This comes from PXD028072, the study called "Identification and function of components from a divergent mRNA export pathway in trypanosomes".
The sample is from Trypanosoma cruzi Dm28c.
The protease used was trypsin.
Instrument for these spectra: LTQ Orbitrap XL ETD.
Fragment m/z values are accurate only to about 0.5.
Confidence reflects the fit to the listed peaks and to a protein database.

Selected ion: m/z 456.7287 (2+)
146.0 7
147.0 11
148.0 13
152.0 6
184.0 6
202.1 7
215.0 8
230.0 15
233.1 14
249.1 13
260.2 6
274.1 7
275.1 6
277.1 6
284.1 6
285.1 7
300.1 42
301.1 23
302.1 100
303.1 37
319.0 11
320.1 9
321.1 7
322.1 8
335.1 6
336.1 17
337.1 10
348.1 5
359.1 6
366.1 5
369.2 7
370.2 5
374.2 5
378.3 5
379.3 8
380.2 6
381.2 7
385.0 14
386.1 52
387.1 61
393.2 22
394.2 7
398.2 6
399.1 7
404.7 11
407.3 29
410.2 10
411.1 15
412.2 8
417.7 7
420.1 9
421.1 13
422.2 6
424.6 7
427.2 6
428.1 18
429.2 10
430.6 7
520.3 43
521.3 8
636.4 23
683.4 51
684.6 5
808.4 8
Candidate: NDYIM(+15.99)LK
Chance of being right: 99%
Mods: oxidation on M5
Calculated monoisotopic mass: 911.4423 Da
Error: +0.6 ppm
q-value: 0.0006
Source protein: Ribosomal protein L13 (TCDM_02783, V5B599)
Taxon: Trypanosoma cruzi
Ions assigned:
  147.0 y1
  260.2 y2
  407.3 y3
  520.3 y4
  683.4 y5
  230.0 b2
  393.2 b3
  202.1 a2
  394.2 b3+i
  521.3 y4+i
  684.6 y5+i